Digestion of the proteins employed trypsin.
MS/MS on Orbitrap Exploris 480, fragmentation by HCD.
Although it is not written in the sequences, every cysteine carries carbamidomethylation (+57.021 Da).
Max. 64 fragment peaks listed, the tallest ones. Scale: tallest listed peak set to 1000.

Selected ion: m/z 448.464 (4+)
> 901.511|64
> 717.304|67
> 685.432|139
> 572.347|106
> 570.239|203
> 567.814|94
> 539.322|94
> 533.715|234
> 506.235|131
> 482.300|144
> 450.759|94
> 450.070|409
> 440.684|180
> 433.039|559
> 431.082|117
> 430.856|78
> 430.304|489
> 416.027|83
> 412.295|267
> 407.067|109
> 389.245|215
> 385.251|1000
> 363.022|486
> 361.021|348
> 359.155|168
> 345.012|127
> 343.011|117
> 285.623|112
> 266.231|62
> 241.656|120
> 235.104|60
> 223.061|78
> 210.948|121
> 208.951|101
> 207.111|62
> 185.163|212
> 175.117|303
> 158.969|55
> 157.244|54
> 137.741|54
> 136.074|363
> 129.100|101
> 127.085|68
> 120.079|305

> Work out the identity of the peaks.
| m/z | ion |
|---|---|
| 120.079 | Imm-F |
| 136.074 | Imm-Y |
| 175.117 | y1 |
| 241.656 | y4++ |
| 285.623 | b4++ |
| 359.155 | b5++ |
| 385.251 | y3 |
| 440.684 | b6++ |
| 482.300 | y4 |
| 533.715 | b8++ |
| 539.322 | y5 |
| 570.239 | b4 |
| 717.304 | b5 |

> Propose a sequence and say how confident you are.
RM(+15.99)EHFYEGADGPPLR (confidence 98%)